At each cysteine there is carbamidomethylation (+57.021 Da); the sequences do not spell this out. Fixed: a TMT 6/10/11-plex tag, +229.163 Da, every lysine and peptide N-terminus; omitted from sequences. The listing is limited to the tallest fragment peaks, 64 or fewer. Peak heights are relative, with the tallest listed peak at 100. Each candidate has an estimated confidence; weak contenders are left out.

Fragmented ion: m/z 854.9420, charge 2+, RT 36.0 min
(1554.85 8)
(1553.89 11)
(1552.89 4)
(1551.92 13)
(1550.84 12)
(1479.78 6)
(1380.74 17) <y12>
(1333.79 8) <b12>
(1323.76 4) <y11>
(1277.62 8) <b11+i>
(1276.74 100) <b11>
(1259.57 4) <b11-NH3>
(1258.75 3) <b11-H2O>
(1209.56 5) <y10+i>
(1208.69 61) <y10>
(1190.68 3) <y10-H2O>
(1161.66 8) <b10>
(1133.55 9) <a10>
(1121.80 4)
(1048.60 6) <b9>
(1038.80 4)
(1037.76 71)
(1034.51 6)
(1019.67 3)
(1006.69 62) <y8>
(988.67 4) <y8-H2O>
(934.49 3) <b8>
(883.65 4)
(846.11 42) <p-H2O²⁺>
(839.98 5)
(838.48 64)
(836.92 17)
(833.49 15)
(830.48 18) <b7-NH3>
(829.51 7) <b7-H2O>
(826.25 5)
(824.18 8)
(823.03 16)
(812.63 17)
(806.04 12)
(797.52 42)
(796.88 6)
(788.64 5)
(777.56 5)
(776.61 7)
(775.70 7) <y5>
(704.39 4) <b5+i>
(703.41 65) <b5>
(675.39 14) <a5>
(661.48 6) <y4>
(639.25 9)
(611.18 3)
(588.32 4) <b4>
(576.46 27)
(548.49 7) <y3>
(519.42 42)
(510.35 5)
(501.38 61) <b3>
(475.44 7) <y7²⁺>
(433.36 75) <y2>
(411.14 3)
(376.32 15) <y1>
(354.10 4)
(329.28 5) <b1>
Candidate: VGDSDGSSNLDGK
Estimated probability: 99%
Mods: only the fixed ones | Calculated monoisotopic mass: 1707.8681 Da | Bonds covered: 11 of 12 | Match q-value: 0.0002 | Source protein: G patch domain-containing protein 8 (GPATCH8, Q9UKJ3) | Neutral mass: 1707.869 Da

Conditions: Sample: Homo sapiens. The sample: run type: fraction series; strain: Jurkat; material: cells; health: T-cell acute lymphoblastic leukemia cell line; time: 4 hours; tmt channels: vehicle (DMSO) x3, ALV1 1 µM, ALV2 1 µM; fraction: 18. Digestion enzyme: trypsin. Note that the data were acquired on Orbitrap Fusion Lumos with CID fragmentation. Low-resolution MS/MS; allow 0.5 m/z on fragment masses.